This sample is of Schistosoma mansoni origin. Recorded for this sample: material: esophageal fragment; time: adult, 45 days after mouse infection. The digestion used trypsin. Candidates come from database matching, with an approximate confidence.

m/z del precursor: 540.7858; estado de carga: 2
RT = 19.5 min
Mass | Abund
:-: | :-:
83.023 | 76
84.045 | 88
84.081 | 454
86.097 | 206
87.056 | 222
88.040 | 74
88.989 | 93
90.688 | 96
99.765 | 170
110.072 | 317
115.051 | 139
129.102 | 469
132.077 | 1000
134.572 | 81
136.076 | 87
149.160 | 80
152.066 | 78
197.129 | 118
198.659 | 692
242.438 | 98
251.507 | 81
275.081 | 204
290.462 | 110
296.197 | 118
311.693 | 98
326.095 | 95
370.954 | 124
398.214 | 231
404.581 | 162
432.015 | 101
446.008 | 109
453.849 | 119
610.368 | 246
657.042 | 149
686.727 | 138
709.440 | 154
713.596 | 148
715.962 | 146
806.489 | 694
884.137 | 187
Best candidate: NC[+57.0215]PVVIHNK - firm, 99%
Chemical formula: C46H77N15O13S
Calculated monoisotopic mass: 1079.5546 Da
Precursor error: +2.3 ppm
Explained intensity: 41%
Bond coverage: 4 of 8
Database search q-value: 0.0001
Protein match: DUF4206 domain-containing protein (G4VNP8)
Taxon: Schistosoma mansoni
Ion assignments:
mz,ion
806.489,y7
129.102,y1-18
84.081,Imm-K-17
110.072,Imm-H
610.368,y5
398.214,y3
87.056,a1
86.097,Imm-L/I
275.081,b2
709.440,y6
296.197,int. PVV